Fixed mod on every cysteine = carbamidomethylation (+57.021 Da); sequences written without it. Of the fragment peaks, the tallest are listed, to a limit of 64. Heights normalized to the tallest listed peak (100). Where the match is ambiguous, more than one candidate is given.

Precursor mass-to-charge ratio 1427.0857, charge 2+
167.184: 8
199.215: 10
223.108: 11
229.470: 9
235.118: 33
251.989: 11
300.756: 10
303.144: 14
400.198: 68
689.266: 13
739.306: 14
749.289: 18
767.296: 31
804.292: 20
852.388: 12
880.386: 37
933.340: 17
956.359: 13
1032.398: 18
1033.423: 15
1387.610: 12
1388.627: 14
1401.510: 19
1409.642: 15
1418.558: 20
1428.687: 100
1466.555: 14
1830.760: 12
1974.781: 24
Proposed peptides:
1. SYYESHLGSSYITDSMVEDCEPHF [90%]
Formula: C124H173N29O45S2 | Calculated monoisotopic mass: 2852.1582 Da | Precursor error: -0.5 ppm | Protein match: Glycerophosphodiester phosphodiesterase 1 (GDE1, Q9NZC3) | Protein's organism: Homo sapiens | Order not fixed by the main ion series: S1-H6, G8-I12, T13-M16, C20-E21, H23-F24
What each peak is:
- 400.20: y(3)
- 880.39: b(7)
- 235.12: int. PH
- 767.30: b(6)
- 1418.56: prec-NH3²⁺
- 804.29: y(6)
- 749.29: b(6)-H2O
- 1032.40: y(8)
- 933.34: y(7)
- 1466.56: y(12)
- 303.14: y(2)
- 739.31: a(6)
- 689.27: y(5)
- 1387.61: b(12)
- 852.39: a(7)
- 223.11: a(2)

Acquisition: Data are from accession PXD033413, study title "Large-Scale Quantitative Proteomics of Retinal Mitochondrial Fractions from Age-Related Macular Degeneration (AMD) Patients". The sample is from Homo sapiens. Experimental condition: material: retinal pigment epithelium, organelle-enriched fraction; clinical group: no AMD (Minnesota Grading System stage 1). Proteins were digested with trypsin. The mass spectrometer was Orbitrap Fusion Lumos.